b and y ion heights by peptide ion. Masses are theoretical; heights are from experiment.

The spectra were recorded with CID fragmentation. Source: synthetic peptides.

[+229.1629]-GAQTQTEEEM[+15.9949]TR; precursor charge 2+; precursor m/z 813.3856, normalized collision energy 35
	{715.3936, 50} (b5)
	{945.4839, 100} (b7)
	{1074.5265, 100} (b8)
	{1203.5691, 100} (b9)

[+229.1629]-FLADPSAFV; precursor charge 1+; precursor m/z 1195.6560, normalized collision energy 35
	{377.2386, 4} (b1)
	{490.3227, 7} (b2)
	{561.3598, 8} (b3)
	{676.3867, 100} (b4)
	{773.4395, 1} (b5)
	{860.4716, 4} (b6)
	{931.5087, 14} (b7)
	{1078.5770, 22} (b8)

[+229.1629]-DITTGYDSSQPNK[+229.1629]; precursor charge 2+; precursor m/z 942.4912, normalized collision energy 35
	{345.1971, 28} (b1)
	{376.2757, 17} (y1)
	{458.2812, 19} (b2)
	{490.3187, 5} (y2)
	{559.3289, 19} (b3)
	{587.3714, 92} (y3)
	{660.3766, 14} (b4)
	{715.4300, 6} (y4)
	{717.3980, 13} (b5)
	{802.4620, 10} (y5)
	{880.4614, 21} (b6)
	{889.4941, 100} (y6)
	{995.4883, 88} (b7)
	{1004.5210, 20} (y7)
	{1082.5204, 9} (b8)
	{1167.5844, 8} (y8)
	{1169.5524, 12} (b9)
	{1224.6058, 18} (y9)
	{1297.6110, 36} (b10)
	{1325.6534, 15} (y10)
	{1426.7012, 16} (y11)
	{1508.7067, 5} (b12)
	{1539.7853, 7} (y12)

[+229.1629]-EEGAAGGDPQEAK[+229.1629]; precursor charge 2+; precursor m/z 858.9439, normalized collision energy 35
	{359.2128, 3} (b1)
	{376.2757, 5} (y1)
	{447.3128, 8} (y2)
	{487.2612, 3} (y7(2+))
	{488.2554, 5} (b2)
	{545.2769, 3} (b3)
	{551.2905, 1} (y9(2+))
	{576.3555, 2} (y3)
	{615.3198, 3} (y11(2+))
	{616.3140, 9} (b4)
	{687.3511, 15} (b5)
	{704.4140, 5} (y4)
	{744.3726, 22} (b6)
	{801.3940, 100} (b7)
	{916.4210, 81} (b8)
	{973.5152, 5} (y7)
	{1030.5366, 6} (y8)
	{1101.5737, 3} (y9)
	{1229.6323, 2} (y11)
	{1270.5750, 4} (b11)
	{1341.6121, 3} (b12)

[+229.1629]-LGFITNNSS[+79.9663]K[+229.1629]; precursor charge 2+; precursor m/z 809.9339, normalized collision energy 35
	{343.2543, 2} (b1)
	{376.2757, 4} (y1)
	{400.2757, 2} (b2)
	{547.3442, 2} (b3)
	{660.4282, 3} (b4)
	{744.3491, 1} (y4)
	{761.4759, 100} (b5)
	{875.5188, 1} (b6)
	{959.4396, 1} (y6)
	{1243.5922, 1} (b9)
	{1276.6136, 1} (y9)

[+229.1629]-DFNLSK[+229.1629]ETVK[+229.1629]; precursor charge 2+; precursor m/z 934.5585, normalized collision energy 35
	{345.1971, 8} (b1)
	{376.2757, 26} (y1)
	{475.3441, 7} (y2)
	{492.2656, 4} (b2)
	{531.8498, 2} (y5(2+))
	{575.3658, 7} (y6(2+))
	{576.3918, 15} (y3)
	{582.3448, 2} (b6(2+))
	{606.3085, 12} (b3)
	{631.9078, 4} (y7(2+))
	{646.8661, 6} (b7(2+))
	{688.9293, 11} (y8(2+))
	{697.3900, 15} (b8(2+))
	{705.4344, 14} (y4)
	{719.3926, 11} (b4)
	{746.9242, 11} (b9(2+))
	{762.4635, 100} (y9(2+))
	{806.4246, 6} (b5)
	{1062.6923, 5} (y5)
	{1149.7244, 21} (y6)
	{1163.6825, 8} (b6)
	{1262.8083, 8} (y7)
	{1292.7251, 18} (b7)
	{1376.8513, 7} (y8)
	{1393.7727, 9} (b8)
	{1492.8412, 20} (b9)
	{1523.9198, 11} (y9)

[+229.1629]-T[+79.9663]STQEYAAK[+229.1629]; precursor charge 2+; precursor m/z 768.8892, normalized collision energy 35
	{376.2757, 63} (y1)
	{405.7316, 1} (y5(2+))
	{411.1842, 39} (b1)
	{447.3128, 44} (y2)
	{469.7609, 3} (y6(2+))
	{498.2162, 12} (b2)
	{518.3500, 42} (y3)
	{520.2847, 2} (y7(2+))
	{563.8007, 5} (y8(2+))
	{599.2639, 7} (b3)
	{681.4133, 68} (y4)
	{727.3225, 30} (b4)
	{810.4559, 34} (y5)
	{856.3651, 24} (b5)
	{938.5145, 30} (y6)
	{1019.4284, 19} (b6)
	{1039.5621, 34} (y7)
	{1090.4656, 28} (b7)
	{1126.5941, 100} (y8)
	{1161.5027, 20} (b8)

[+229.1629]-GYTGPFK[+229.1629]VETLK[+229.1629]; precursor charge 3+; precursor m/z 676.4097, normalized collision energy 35
	{287.1917, 6} (b1)
	{376.2757, 33} (y1)
	{450.2550, 8} (b2)
	{489.3598, 10} (y2)
	{551.3027, 8} (b3)
	{588.3918, 10} (y6(2+))
	{590.4075, 31} (y3)
	{605.3552, 29} (b7(2+))
	{608.3242, 10} (b4)
	{654.8895, 100} (b8(2+))
	{661.9260, 32} (y7(2+))
	{705.3769, 7} (b5)
	{710.4524, 16} (y8(2+))
	{719.4501, 48} (y4)
	{738.9631, 13} (y9(2+))
	{769.9346, 19} (b10(2+))
	{789.4870, 29} (y10(2+))
	{818.5185, 20} (y5)
	{826.4766, 27} (b11(2+))
	{852.4453, 3} (b6)
	{871.0187, 12} (y11(2+))
	{1175.7764, 1} (y6)
	{1209.7032, 1} (b7)